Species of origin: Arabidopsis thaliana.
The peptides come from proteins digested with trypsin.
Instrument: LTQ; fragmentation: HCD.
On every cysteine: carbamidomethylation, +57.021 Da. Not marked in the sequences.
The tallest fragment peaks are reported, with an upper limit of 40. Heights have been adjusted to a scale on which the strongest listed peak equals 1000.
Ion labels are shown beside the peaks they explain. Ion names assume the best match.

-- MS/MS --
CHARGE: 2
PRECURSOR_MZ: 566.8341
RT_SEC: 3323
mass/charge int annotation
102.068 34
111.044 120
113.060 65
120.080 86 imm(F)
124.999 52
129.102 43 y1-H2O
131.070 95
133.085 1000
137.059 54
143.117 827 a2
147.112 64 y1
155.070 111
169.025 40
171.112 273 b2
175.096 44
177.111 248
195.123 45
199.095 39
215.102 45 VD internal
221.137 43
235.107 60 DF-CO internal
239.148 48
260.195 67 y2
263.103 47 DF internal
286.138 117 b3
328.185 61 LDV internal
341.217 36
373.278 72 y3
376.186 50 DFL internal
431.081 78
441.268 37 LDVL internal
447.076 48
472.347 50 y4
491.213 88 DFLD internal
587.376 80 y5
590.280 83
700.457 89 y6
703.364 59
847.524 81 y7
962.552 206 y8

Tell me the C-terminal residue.
K, lysine.

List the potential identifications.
{"AVDFLDVLLK": "99%"}